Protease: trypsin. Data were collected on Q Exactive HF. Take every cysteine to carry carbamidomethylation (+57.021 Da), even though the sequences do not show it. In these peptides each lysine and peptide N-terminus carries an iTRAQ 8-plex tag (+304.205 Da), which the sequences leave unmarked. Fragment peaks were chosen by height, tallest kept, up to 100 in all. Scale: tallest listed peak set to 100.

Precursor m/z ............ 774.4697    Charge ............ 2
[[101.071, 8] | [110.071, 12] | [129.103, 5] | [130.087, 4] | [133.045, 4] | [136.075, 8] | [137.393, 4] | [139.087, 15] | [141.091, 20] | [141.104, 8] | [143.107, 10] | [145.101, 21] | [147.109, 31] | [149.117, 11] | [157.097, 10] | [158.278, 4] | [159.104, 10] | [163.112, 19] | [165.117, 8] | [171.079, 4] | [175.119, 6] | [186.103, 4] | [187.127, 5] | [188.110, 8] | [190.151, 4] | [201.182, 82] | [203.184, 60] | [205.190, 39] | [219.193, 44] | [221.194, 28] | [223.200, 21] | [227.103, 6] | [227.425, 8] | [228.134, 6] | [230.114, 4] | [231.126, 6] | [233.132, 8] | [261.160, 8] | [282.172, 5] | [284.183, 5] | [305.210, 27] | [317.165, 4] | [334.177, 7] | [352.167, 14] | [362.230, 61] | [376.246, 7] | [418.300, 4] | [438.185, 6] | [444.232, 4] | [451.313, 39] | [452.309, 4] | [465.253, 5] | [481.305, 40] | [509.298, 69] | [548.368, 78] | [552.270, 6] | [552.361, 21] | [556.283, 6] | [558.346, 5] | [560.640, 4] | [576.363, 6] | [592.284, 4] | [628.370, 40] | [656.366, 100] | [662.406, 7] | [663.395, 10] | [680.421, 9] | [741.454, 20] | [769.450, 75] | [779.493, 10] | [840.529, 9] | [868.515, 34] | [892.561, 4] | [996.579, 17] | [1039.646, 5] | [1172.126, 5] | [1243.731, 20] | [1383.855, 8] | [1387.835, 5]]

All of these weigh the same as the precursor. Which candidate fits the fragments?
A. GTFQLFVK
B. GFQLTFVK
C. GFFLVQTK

Choose C, GFFLVQTK. Count of matched b and y ions: 2 for A, 4 for B and 12 for C.

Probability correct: 99%
Ion assignments:
immonium Q: 101.071
whole tag: 305.210
b1: 362.230
y1: 451.313
a2: 481.305
b2: 509.298
y2: 552.361
a3: 628.370
b3: 656.366
y3-18: 662.406
y3-17: 663.395
y3: 680.421
a4: 741.454
b4: 769.450
y4: 779.493
b5: 868.515
y5: 892.561
b6: 996.579
y6: 1039.646